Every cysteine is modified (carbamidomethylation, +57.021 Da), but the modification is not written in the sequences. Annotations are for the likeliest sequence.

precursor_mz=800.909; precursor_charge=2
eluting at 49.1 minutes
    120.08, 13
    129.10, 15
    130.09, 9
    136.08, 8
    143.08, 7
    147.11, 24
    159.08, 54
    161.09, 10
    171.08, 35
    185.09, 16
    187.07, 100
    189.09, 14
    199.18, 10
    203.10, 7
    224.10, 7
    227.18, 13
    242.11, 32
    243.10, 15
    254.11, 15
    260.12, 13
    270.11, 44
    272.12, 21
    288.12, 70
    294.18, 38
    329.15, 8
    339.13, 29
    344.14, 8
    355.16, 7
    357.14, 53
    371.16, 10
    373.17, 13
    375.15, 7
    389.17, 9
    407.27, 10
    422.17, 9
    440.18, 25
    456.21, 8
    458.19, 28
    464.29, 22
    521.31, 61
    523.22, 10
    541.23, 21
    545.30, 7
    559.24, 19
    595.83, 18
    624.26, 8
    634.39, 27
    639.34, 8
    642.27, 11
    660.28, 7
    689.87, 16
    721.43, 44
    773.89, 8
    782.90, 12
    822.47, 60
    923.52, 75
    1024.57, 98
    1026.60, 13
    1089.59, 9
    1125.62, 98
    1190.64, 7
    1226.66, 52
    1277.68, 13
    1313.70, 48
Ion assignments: immonium F = 120.08, y1-18 = 129.10, y1-17 = 130.09, y1 = 147.11, a2 = 159.08, internal TS-28 = 161.09, internal TS-18 = 171.08, internal TT-18 = 185.09, b2 = 187.07, internal TS = 189.09, internal TT = 203.10, a3 = 260.12, b3-18 = 270.11, b3 = 288.12, y2 = 294.18, b4-18 = 357.14, b4 = 375.15, y3 = 407.27, b5-18 = 458.19, y4 = 464.29, y5 = 521.31, b6-18 = 559.24, y6 = 634.39, b7-18 = 660.28, y7 = 721.43, y8 = 822.47, y9 = 923.52, y10 = 1024.57, y11 = 1125.62, y12 = 1226.66, y13 = 1313.70
Proposed peptides:
  DATSTTTTTSLGGLFK	0.99
Modifications: none | Theoretical neutral mass: 1599.7992 Da | Cleavages seen: 14 of 15 | Protein: GTP cyclohydrolase 1 (folE, Q7N6K7) | Residues whose order the peaks leave open: D1-A2

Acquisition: Taxonomy: Photorhabdus laumondii. The enzyme used for digestion was trypsin. Instrument: Q Exactive.